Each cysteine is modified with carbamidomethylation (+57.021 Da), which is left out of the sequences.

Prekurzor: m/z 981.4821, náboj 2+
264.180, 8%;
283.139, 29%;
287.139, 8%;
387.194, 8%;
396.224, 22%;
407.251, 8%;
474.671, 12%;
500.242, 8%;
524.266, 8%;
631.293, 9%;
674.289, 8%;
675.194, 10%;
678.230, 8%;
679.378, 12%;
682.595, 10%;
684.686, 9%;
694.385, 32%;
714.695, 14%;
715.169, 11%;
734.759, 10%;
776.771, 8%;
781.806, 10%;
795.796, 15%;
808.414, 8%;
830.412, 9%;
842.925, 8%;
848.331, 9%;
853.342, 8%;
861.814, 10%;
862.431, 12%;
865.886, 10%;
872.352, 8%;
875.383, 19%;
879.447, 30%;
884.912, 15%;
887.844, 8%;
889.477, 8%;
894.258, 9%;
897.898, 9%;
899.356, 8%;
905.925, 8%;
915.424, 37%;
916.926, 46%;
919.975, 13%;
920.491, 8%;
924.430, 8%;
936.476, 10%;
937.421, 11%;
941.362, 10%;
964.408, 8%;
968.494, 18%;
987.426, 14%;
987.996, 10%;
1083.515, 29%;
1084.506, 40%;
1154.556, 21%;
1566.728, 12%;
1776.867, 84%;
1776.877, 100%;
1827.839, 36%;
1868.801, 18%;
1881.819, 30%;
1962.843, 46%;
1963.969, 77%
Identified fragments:
- b3, 283.139
- y3, 387.194
- b4, 396.224
- b7, 679.378
- b8, 808.414
- b9-NH3, 862.431
- b9, 879.447
- y10, 1083.515
- y11, 1154.556
- y15, 1566.728
- y17, 1776.877
Possible peptides:
#1 NAPLPVSEAPPSTANEPDR - 90%
PTMs: none
Calculated monoisotopic mass: 1960.9490 Da
Bonds covered: 7 of 18
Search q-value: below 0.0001
Precursor neutral mass: 1960.950 Da

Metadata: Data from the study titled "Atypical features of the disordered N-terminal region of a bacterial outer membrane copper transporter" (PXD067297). This one is from Caulobacter vibrioides NA1000. Conditions of this sample: strain: NA1000; medium: PYE. Proteolysis was carried out with trypsin. MS instrument: timsTOF Pro.